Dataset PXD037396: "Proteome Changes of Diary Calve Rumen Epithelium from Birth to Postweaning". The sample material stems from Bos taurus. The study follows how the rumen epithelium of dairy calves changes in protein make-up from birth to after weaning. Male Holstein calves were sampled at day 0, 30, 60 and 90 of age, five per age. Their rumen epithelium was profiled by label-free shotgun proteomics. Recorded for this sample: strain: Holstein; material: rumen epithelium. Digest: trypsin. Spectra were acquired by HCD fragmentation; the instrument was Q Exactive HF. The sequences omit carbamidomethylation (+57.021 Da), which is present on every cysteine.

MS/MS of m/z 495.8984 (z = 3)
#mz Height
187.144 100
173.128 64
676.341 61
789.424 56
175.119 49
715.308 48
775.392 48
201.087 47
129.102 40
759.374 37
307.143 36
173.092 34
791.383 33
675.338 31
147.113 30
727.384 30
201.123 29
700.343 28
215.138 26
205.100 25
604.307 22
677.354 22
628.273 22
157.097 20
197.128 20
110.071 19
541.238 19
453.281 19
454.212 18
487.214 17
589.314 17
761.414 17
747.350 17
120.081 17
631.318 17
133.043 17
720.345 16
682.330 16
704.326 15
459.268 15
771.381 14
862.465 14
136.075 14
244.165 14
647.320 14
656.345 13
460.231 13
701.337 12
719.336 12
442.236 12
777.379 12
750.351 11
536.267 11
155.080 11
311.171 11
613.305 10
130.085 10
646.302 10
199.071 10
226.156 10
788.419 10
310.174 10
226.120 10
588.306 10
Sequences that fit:
- KPQVCSASSSFCK, 0.99
Mods: only the fixed ones
Elemental formula: C61H100N18O21S2
Precursor mass error: -1.2 ppm
Intensity explained: 23%
Cleavages seen: 9 of 12
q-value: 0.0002
Protein: Lymphocyte antigen 6D (LY6D, Q148C3)
Location: 34-46
Precursor neutral mass: 1484.673 Da
Order not fixed by the main ion series: K1-P2, Q3-V4, C5-S6
Interpreted peaks: 120.081 [imm(F)] | 129.102 [y1-H2O+] | 130.085 [y1-NH3+] | 133.043 [imm(C(cam))] | 147.113 [y1+] | 226.156 [b2+] | 307.143 [y2+] | 453.281 [b4+] | 454.212 [y3+] | 541.238 [y4+] | 628.273 [y5+] | 682.330 [b6-H2O+] | 700.343 [b6+] | 715.308 [y6+] | 771.381 [b7+]